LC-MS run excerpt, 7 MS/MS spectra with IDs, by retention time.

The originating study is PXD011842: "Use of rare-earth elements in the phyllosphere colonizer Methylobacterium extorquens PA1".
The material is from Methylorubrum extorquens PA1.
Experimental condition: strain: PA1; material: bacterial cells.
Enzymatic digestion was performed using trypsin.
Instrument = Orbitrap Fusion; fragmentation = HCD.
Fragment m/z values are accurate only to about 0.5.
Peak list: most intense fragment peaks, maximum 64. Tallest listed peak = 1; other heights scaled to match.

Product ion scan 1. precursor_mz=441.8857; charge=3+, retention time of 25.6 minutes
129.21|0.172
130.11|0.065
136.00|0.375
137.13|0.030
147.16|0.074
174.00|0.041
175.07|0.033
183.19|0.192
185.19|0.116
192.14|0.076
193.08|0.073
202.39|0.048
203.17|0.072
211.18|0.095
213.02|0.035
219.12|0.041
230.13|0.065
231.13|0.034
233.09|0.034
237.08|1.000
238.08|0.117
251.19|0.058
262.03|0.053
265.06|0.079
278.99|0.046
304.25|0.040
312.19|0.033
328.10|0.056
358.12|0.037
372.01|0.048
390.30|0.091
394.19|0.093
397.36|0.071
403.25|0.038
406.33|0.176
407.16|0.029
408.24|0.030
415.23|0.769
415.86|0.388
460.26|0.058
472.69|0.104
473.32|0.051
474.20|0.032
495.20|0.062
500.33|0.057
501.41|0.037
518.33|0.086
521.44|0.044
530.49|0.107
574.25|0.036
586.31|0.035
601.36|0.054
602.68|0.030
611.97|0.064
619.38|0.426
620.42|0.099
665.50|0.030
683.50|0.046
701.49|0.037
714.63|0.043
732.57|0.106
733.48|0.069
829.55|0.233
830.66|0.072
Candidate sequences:
1. TYDDPLTQKDK (very high)
PTMs: none
Matched intensity: 60%
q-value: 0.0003
Peaks accounted for:
129.21|0.172 y1-H2O
130.11|0.065 none
136.00|0.375 immonium Y
137.13|0.030 none
147.16|0.074 y1
174.00|0.041 none
175.07|0.033 none
183.19|0.192 none
185.19|0.116 none
192.14|0.076 none
193.08|0.073 none
202.39|0.048 none
203.17|0.072 none
211.18|0.095 none
213.02|0.035 none
219.12|0.041 none
230.13|0.065 none
231.13|0.034 none
233.09|0.034 none
237.08|1.000 a2
238.08|0.117 none
251.19|0.058 none
262.03|0.053 none
265.06|0.079 b2
278.99|0.046 none
304.25|0.040 none
312.19|0.033 none
328.10|0.056 none
358.12|0.037 none
372.01|0.048 none
390.30|0.091 y3
394.19|0.093 none
397.36|0.071 none
403.25|0.038 none
406.33|0.176 y7-H2O(2+)
407.16|0.029 none
408.24|0.030 none
415.23|0.769 y7(2+)
415.86|0.388 none
460.26|0.058 none
472.69|0.104 y8(2+)
473.32|0.051 none
474.20|0.032 none
495.20|0.062 b4
500.33|0.057 y4-H2O
501.41|0.037 none
518.33|0.086 y4
521.44|0.044 none
530.49|0.107 y9(2+)
574.25|0.036 b5-H2O
586.31|0.035 none
601.36|0.054 none
602.68|0.030 none
611.97|0.064 y10(2+)
619.38|0.426 y5
620.42|0.099 y5 isotope
665.50|0.030 none
683.50|0.046 none
701.49|0.037 none
714.63|0.043 none
732.57|0.106 y6
733.48|0.069 none
829.55|0.233 y7
830.66|0.072 y7 isotope

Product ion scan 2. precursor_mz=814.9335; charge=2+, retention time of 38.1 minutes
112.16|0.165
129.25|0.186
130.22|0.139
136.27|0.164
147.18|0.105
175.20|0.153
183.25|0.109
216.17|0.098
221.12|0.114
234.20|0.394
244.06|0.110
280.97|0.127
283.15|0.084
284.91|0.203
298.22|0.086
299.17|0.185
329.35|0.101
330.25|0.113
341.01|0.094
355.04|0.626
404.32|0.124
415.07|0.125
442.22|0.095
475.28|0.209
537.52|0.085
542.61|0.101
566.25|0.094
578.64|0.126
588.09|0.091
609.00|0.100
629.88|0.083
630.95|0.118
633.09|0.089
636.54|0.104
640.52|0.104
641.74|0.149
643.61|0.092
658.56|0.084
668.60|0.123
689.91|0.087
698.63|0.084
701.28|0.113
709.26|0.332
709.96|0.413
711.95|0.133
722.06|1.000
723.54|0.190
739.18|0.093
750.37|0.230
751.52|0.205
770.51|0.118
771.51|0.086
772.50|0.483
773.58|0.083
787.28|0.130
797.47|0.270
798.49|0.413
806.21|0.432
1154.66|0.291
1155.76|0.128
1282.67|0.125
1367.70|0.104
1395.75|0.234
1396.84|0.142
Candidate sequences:
1. ADVTNLRSPAEAGLSK (very high)
PTMs: none
Matched intensity: 36%
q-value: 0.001
Peaks accounted for:
112.16|0.165 none
129.25|0.186 none
130.22|0.139 none
136.27|0.164 none
147.18|0.105 y1
175.20|0.153 none
183.25|0.109 none
216.17|0.098 y2-H2O
221.12|0.114 none
234.20|0.394 y2
244.06|0.110 none
280.97|0.127 none
283.15|0.084 none
284.91|0.203 none
298.22|0.086 none
299.17|0.185 none
329.35|0.101 none
330.25|0.113 y3-NH3
341.01|0.094 none
355.04|0.626 none
404.32|0.124 y4
415.07|0.125 none
442.22|0.095 none
475.28|0.209 y5
537.52|0.085 none
542.61|0.101 none
566.25|0.094 none
578.64|0.126 none
588.09|0.091 none
609.00|0.100 none
629.88|0.083 none
630.95|0.118 none
633.09|0.089 none
636.54|0.104 none
640.52|0.104 none
641.74|0.149 none
643.61|0.092 none
658.56|0.084 none
668.60|0.123 none
689.91|0.087 none
698.63|0.084 none
701.28|0.113 none
709.26|0.332 none
709.96|0.413 none
711.95|0.133 none
722.06|1.000 y14(2+)
723.54|0.190 none
739.18|0.093 none
750.37|0.230 none
751.52|0.205 none
770.51|0.118 b7
771.51|0.086 none
772.50|0.483 y8
773.58|0.083 y8 isotope
787.28|0.130 none
797.47|0.270 none
798.49|0.413 none
806.21|0.432 precursor-H2O(2+)
1154.66|0.291 b11
1155.76|0.128 b11 isotope
1282.67|0.125 b13
1367.70|0.104 none
1395.75|0.234 b14
1396.84|0.142 b14 isotope

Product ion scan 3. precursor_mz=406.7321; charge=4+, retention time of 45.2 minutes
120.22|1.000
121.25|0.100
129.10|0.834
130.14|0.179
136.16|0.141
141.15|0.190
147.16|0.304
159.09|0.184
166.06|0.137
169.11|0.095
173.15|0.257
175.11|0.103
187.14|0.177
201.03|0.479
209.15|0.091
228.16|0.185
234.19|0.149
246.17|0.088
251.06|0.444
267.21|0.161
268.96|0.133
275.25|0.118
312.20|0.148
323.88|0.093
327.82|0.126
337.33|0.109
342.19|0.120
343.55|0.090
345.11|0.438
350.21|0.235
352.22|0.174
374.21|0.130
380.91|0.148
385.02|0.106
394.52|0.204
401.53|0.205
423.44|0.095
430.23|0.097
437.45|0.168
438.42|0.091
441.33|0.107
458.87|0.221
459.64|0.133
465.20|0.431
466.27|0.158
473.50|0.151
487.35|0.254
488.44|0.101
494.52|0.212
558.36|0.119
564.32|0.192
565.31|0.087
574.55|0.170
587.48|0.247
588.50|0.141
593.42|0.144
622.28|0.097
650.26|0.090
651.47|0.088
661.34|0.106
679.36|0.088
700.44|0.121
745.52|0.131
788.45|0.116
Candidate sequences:
1. IHVDVDASSINKVVK (very high)
PTMs: none
Matched intensity: 34%
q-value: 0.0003
Peaks accounted for:
120.22|1.000 none
121.25|0.100 none
129.10|0.834 y1-H2O
130.14|0.179 none
136.16|0.141 none
141.15|0.190 none
147.16|0.304 y1
159.09|0.184 none
166.06|0.137 none
169.11|0.095 none
173.15|0.257 none
175.11|0.103 none
187.14|0.177 none
201.03|0.479 none
209.15|0.091 none
228.16|0.185 none
234.19|0.149 none
246.17|0.088 y2
251.06|0.444 b2
267.21|0.161 none
268.96|0.133 none
275.25|0.118 none
312.20|0.148 none
323.88|0.093 none
327.82|0.126 none
337.33|0.109 none
342.19|0.120 none
343.55|0.090 none
345.11|0.438 y3
350.21|0.235 b3
352.22|0.174 none
374.21|0.130 none
380.91|0.148 none
385.02|0.106 none
394.52|0.204 y7(2+)
401.53|0.205 none
423.44|0.095 none
430.23|0.097 none
437.45|0.168 none
438.42|0.091 none
441.33|0.107 none
458.87|0.221 none
459.64|0.133 none
465.20|0.431 b4
466.27|0.158 b4 isotope
473.50|0.151 y9(2+) or y4
487.35|0.254 none
488.44|0.101 none
494.52|0.212 none
558.36|0.119 none
564.32|0.192 b5
565.31|0.087 b5 isotope
574.55|0.170 none
587.48|0.247 y5
588.50|0.141 none
593.42|0.144 none
622.28|0.097 none
650.26|0.090 none
651.47|0.088 none
661.34|0.106 b6-H2O
679.36|0.088 b6
700.44|0.121 y6
745.52|0.131 none
788.45|0.116 none

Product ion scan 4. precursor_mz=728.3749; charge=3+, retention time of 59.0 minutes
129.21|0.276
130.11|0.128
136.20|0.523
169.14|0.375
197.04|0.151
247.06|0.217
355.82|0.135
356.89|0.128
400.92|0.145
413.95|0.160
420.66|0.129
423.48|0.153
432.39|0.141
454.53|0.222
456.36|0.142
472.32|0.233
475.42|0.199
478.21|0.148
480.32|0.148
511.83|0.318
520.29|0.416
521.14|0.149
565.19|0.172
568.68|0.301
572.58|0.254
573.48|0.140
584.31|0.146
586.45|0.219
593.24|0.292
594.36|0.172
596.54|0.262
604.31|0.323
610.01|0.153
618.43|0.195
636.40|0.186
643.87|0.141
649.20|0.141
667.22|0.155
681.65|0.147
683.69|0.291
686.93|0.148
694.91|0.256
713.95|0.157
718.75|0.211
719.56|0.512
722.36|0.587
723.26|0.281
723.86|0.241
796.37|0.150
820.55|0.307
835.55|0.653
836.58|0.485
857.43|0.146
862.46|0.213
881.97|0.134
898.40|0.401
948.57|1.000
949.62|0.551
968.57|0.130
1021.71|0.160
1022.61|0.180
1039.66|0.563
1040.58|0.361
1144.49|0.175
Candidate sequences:
1. VFVHINNTNPVLIEDSSER (very high)
PTMs: none
Matched intensity: 39%
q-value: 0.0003
Peaks accounted for:
129.21|0.276 none
130.11|0.128 none
136.20|0.523 none
169.14|0.375 none
197.04|0.151 none
247.06|0.217 b2
355.82|0.135 b6(2+)
356.89|0.128 none
400.92|0.145 none
413.95|0.160 none
420.66|0.129 none
423.48|0.153 none
432.39|0.141 none
454.53|0.222 none
456.36|0.142 none
472.32|0.233 none
475.42|0.199 none
478.21|0.148 y4
480.32|0.148 none
511.83|0.318 none
520.29|0.416 b9(2+)
521.14|0.149 none
565.19|0.172 none
568.68|0.301 b10(2+)
572.58|0.254 none
573.48|0.140 none
584.31|0.146 none
586.45|0.219 none
593.24|0.292 y5
594.36|0.172 none
596.54|0.262 b5
604.31|0.323 none
610.01|0.153 none
618.43|0.195 b11(2+)
636.40|0.186 none
643.87|0.141 none
649.20|0.141 none
667.22|0.155 none
681.65|0.147 none
683.69|0.291 none
686.93|0.148 none
694.91|0.256 none
713.95|0.157 none
718.75|0.211 none
719.56|0.512 none
722.36|0.587 y6
723.26|0.281 y6 isotope
723.86|0.241 none
796.37|0.150 b14(2+)
820.55|0.307 none
835.55|0.653 y7
836.58|0.485 none
857.43|0.146 none
862.46|0.213 none
881.97|0.134 none
898.40|0.401 none
948.57|1.000 y8
949.62|0.551 y8 isotope
968.57|0.130 none
1021.71|0.160 none
1022.61|0.180 none
1039.66|0.563 b9
1040.58|0.361 b9 isotope
1144.49|0.175 y10

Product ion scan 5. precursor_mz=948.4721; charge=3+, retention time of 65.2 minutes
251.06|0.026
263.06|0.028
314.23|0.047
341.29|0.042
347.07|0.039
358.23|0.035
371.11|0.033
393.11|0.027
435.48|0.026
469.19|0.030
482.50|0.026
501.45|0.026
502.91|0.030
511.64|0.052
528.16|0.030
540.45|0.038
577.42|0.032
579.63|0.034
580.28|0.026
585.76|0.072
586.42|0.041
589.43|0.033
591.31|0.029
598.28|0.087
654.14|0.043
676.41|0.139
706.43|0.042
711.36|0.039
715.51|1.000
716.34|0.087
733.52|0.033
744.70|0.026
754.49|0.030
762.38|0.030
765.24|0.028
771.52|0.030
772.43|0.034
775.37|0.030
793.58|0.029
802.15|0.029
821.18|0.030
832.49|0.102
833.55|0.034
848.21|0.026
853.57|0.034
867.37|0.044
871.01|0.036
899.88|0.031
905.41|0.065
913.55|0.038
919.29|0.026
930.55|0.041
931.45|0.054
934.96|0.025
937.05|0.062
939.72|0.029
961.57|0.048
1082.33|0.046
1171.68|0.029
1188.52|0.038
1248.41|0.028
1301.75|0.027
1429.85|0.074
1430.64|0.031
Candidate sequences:
1. QLVSAVSNAC(+57.02)TGLIPGEGQEGVSGGQTAR (high)
PTMs: carbamidomethylation on C10
Matched intensity: 48%
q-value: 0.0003
Peaks accounted for:
251.06|0.026 none
263.06|0.028 none
314.23|0.047 none
341.29|0.042 b3
347.07|0.039 none
358.23|0.035 none
371.11|0.033 none
393.11|0.027 none
435.48|0.026 none
469.19|0.030 none
482.50|0.026 none
501.45|0.026 none
502.91|0.030 none
511.64|0.052 none
528.16|0.030 none
540.45|0.038 none
577.42|0.032 none
579.63|0.034 none
580.28|0.026 none
585.76|0.072 none
586.42|0.041 none
589.43|0.033 y6
591.31|0.029 none
598.28|0.087 b6
654.14|0.043 none
676.41|0.139 y7
706.43|0.042 none
711.36|0.039 none
715.51|1.000 y15(2+)
716.34|0.087 none
733.52|0.033 none
744.70|0.026 none
754.49|0.030 none
762.38|0.030 none
765.24|0.028 none
771.52|0.030 none
772.43|0.034 none
775.37|0.030 y8
793.58|0.029 none
802.15|0.029 none
821.18|0.030 none
832.49|0.102 y9
833.55|0.034 y9 isotope
848.21|0.026 none
853.57|0.034 b9-NH3
867.37|0.044 none
871.01|0.036 none
899.88|0.031 none
905.41|0.065 none
913.55|0.038 none
919.29|0.026 none
930.55|0.041 none
931.45|0.054 none
934.96|0.025 none
937.05|0.062 none
939.72|0.029 none
961.57|0.048 y10
1082.33|0.046 none
1171.68|0.029 b12-NH3
1188.52|0.038 b12
1248.41|0.028 none
1301.75|0.027 none
1429.85|0.074 y15
1430.64|0.031 none

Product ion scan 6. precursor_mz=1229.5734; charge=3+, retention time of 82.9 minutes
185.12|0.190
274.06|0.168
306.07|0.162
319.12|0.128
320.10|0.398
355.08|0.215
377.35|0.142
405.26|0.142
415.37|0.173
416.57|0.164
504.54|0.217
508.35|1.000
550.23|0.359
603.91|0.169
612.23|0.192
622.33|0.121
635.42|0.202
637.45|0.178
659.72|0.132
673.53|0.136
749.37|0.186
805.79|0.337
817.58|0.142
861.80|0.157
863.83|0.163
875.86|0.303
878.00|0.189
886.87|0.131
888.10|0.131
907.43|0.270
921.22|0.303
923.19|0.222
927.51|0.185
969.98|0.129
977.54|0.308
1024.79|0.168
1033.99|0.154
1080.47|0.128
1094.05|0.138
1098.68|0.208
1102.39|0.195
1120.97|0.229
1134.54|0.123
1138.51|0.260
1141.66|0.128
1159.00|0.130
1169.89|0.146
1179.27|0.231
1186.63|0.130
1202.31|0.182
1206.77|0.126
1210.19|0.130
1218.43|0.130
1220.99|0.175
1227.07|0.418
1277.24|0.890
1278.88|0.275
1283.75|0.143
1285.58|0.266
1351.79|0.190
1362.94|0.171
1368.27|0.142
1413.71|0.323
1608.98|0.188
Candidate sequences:
1. VIDGFMAQTGDPTGTGSGGSELPDLNAEFNAEPHVR (high)
PTMs: none
Matched intensity: 24%
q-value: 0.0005
Peaks accounted for:
185.12|0.190 a2
274.06|0.168 y2
306.07|0.162 none
319.12|0.128 none
320.10|0.398 none
355.08|0.215 none
377.35|0.142 none
405.26|0.142 none
415.37|0.173 none
416.57|0.164 none
504.54|0.217 none
508.35|1.000 y4
550.23|0.359 y9(2+)
603.91|0.169 none
612.23|0.192 none
622.33|0.121 none
635.42|0.202 a6
637.45|0.178 y5
659.72|0.132 none
673.53|0.136 none
749.37|0.186 none
805.79|0.337 none
817.58|0.142 none
861.80|0.157 none
863.83|0.163 none
875.86|0.303 b19(2+)
878.00|0.189 none
886.87|0.131 none
888.10|0.131 none
907.43|0.270 none
921.22|0.303 none
923.19|0.222 none
927.51|0.185 none
969.98|0.129 none
977.54|0.308 none
1024.79|0.168 none
1033.99|0.154 none
1080.47|0.128 y9-H2O
1094.05|0.138 none
1098.68|0.208 y9 or y21(2+)
1102.39|0.195 none
1120.97|0.229 none
1134.54|0.123 none
1138.51|0.260 none
1141.66|0.128 none
1159.00|0.130 y34(3+)
1169.89|0.146 none
1179.27|0.231 none
1186.63|0.130 none
1202.31|0.182 none
1206.77|0.126 none
1210.19|0.130 none
1218.43|0.130 none
1220.99|0.175 none
1227.07|0.418 none
1277.24|0.890 none
1278.88|0.275 none
1283.75|0.143 y11
1285.58|0.266 none
1351.79|0.190 none
1362.94|0.171 y27(2+)
1368.27|0.142 none
1413.71|0.323 none
1608.98|0.188 y14

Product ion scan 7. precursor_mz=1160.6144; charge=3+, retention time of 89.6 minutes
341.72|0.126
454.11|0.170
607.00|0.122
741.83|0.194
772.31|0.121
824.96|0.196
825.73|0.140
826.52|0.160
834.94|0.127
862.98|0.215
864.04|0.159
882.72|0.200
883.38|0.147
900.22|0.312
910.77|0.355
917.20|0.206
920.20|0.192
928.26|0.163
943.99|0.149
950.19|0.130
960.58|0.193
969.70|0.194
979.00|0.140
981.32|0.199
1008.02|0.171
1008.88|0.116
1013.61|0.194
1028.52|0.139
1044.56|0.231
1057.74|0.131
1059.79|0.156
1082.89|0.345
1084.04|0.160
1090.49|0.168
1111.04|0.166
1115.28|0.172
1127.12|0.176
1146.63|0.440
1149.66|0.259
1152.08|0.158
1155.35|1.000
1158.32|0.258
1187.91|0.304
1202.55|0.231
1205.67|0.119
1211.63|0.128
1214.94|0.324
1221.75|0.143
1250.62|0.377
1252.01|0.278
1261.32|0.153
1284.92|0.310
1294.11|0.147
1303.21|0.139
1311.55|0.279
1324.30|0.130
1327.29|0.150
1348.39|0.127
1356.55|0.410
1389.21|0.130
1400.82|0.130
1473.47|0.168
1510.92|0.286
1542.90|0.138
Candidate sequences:
1. LTFVNGHLVASLSDLDRVPEGVTVTPLNEAMGK (high)
PTMs: none
Matched intensity: 24%
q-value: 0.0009
Peaks accounted for:
341.72|0.126 none
454.11|0.170 none
607.00|0.122 none
741.83|0.194 none
772.31|0.121 none
824.96|0.196 none
825.73|0.140 none
826.52|0.160 none
834.94|0.127 none
862.98|0.215 none
864.04|0.159 none
882.72|0.200 none
883.38|0.147 none
900.22|0.312 none
910.77|0.355 none
917.20|0.206 none
920.20|0.192 b17(2+)
928.26|0.163 none
943.99|0.149 none
950.19|0.130 none
960.58|0.193 y9 or b18-H2O(2+)
969.70|0.194 b18(2+)
979.00|0.140 none
981.32|0.199 none
1008.02|0.171 none
1008.88|0.116 none
1013.61|0.194 y19(2+)
1028.52|0.139 none
1044.56|0.231 none
1057.74|0.131 none
1059.79|0.156 y10
1082.89|0.345 b20(2+)
1084.04|0.160 none
1090.49|0.168 none
1111.04|0.166 b21(2+)
1115.28|0.172 none
1127.12|0.176 none
1146.63|0.440 none
1149.66|0.259 none
1152.08|0.158 none
1155.35|1.000 none
1158.32|0.258 none
1187.91|0.304 none
1202.55|0.231 none
1205.67|0.119 none
1211.63|0.128 b23(2+)
1214.94|0.324 y23(2+)
1221.75|0.143 none
1250.62|0.377 y24(2+)
1252.01|0.278 none
1261.32|0.153 none
1284.92|0.310 none
1294.11|0.147 none
1303.21|0.139 none
1311.55|0.279 b25(2+)
1324.30|0.130 none
1327.29|0.150 none
1348.39|0.127 none
1356.55|0.410 y26(2+)
1389.21|0.130 none
1400.82|0.130 none
1473.47|0.168 b28(2+)
1510.92|0.286 none
1542.90|0.138 y15